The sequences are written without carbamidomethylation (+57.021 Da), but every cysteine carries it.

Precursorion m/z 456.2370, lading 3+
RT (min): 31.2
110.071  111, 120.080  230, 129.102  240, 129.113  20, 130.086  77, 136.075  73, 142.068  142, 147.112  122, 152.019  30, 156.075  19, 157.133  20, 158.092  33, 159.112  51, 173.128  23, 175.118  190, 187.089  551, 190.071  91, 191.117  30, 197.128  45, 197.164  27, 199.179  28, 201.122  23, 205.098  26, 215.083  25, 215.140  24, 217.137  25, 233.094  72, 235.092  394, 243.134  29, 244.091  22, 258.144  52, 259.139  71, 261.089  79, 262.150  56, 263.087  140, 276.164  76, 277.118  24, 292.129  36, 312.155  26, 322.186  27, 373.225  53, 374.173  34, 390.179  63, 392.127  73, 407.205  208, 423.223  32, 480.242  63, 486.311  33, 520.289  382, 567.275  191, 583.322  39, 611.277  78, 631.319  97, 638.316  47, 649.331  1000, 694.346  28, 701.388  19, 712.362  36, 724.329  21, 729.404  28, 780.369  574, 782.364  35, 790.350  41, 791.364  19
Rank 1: KIMLNEASGFEK - very high
Modified residues: none
Monoisotopic mass: 1365.6962 Da
Cleavages seen: 7 of 11
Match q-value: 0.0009
Taxon: Homo sapiens
Precursor neutral mass: 1365.689 Da
Identified fragments:
120.080 → F immonium
129.102 → y1-H2O
130.086 → y1-NH3
147.112 → y1
258.144 → y2-H2O
373.225 → b3
423.223 → y3
480.242 → y4
486.311 → b4
567.275 → y5
583.322 → b5-NH3
638.316 → y6
712.362 → b6-NH3
729.404 → b6
Probable second peptide in the scan: MMEIMTR [z=2] - y1 175.118, b2 263.087, y2 276.164, b3 392.127, y3 407.205, y4 520.289, y5 649.331, y6 780.369

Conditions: The origin of the sample is Homo sapiens. The sample: strain: A549; material: cell lysate immunoprecipitate; genotype: FGFR3 overexpression; extract: anti-FLAG immunoprecipitation. Proteolysis: trypsin. The peptide ions were fragmented by HCD; the mass spectrometer was Orbitrap Exploris 480.